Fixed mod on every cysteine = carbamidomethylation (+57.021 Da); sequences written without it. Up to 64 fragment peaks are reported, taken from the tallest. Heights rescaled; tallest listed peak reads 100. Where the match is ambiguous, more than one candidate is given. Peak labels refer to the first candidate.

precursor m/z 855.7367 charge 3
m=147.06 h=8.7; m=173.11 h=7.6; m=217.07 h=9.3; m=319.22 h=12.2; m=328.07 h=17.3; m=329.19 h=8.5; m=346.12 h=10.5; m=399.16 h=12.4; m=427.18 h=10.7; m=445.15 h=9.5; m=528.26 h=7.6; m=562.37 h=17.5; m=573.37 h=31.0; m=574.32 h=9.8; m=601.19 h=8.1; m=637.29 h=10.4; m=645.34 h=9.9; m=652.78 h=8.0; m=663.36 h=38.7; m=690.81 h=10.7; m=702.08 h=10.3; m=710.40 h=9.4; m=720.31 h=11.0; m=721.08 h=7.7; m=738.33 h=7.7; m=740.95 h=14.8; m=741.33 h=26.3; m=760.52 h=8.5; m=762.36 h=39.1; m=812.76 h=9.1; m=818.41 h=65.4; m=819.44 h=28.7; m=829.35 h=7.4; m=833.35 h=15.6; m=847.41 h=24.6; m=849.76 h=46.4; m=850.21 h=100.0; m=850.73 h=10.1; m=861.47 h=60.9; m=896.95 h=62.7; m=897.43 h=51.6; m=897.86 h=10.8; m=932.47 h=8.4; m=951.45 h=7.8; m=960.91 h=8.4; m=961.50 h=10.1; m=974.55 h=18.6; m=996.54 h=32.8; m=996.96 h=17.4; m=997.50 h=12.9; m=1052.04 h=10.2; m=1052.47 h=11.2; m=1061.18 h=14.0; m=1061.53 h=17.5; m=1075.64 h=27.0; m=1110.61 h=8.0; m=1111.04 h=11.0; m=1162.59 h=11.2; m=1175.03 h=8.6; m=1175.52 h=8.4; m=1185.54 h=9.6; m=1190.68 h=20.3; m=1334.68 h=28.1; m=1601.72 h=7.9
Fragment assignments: 147.06 -> y1 +K, 319.22 -> y3 +TA, 818.41 -> y8, 1075.64 -> y10 +EK, 1162.59 -> y11 +S, 690.81 -> y13++ +FA, 896.95 -> y17++, 960.91 -> y18++ +K, 996.54 -> y19++ +A, 1061.18 -> y20++ +E, 1110.61 -> y21++ +V, 740.95 -> y21+++, 1175.52 -> y22++ +E, 217.07 -> b2 +ES, 346.12 -> b3 +E, 445.15 -> b4 +V, 645.34 -> b6 +EA, 1185.54 -> b11, 1052.04 -> y20-H2O++, 328.07 -> b3-H2O, 427.18 -> b4-H2O, 1601.72 -> b15-H2O, 812.76 -> y15++ or y23+++, 849.76 -> prec-H2O+++, 819.44 -> y8 isotope
First choice: ESEVEAKPAEDFASEKPSAEDTAK - confident
Molecular formula: C108H169N27O45; Mass error: +4.6 ppm; Bonds covered: 12 of 23; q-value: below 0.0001; Protein match: Uncharacterized protein (Nmar_0264, A9A332); Protein's organism: Nitrosopumilus maritimus; Precursor neutral mass: 2564.188 Da

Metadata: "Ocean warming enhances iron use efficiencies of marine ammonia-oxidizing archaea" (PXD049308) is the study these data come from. The sample was obtained from Nitrosopumilus maritimus SCM1. Sample details: strain: SCM1; material: whole cells; medium: trace metal clean medium with 1 mM ammonia. Protein cleavage by trypsin. Instrument of acquisition: Orbitrap Fusion. Expect fragment mass errors of up to 0.5 m/z.